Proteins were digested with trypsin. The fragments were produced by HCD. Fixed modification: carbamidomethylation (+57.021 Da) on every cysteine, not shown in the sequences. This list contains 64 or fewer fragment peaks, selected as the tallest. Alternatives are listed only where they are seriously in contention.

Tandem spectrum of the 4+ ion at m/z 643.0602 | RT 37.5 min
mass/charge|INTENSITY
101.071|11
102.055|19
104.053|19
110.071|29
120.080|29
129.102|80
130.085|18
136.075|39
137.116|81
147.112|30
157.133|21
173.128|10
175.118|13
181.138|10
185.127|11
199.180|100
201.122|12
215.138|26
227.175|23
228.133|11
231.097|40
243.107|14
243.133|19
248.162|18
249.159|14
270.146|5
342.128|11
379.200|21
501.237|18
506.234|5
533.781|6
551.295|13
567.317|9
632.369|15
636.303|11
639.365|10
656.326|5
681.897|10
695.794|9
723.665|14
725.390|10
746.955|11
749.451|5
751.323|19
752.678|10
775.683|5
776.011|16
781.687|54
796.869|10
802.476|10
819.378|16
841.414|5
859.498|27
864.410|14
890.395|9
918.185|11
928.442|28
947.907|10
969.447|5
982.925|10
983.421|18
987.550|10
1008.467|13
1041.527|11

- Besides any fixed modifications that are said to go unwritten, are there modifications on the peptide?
  None to report.

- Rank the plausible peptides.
  1) IISSFKNKEDQYDHLDAADMTK [99%]

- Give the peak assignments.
  199.180 a2+ | 129.102 y1-H2O+ | 781.687 y20+++ | 136.075 imm. Y | 147.112 y1+ | 120.080 imm. F | 110.071 imm. H | 227.175 b2+ | 379.200 y3+ | 751.323 y7+ | 104.053 imm. M | 102.055 imm. E | 248.162 y2+ | 501.237 y9++ | 130.085 y1-NH3+ | 819.378 y21+++ | 864.410 y8+ | 723.665 y18+++ | 201.122 int. IS | 636.303 y6+ | 101.071 imm. Q | 173.128 int. IS-CO | 752.678 y19+++ | 890.395 y15++ | 695.794 y12-NH3++

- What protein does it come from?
  Heat shock 70 kDa protein 4 (HSPA4, P34932), residues 712 to 733.

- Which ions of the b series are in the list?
  b2.

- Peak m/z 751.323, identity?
  The peak at m/z 751.323 is y7+: the last 7 residues (DAADMTK), charge 1+.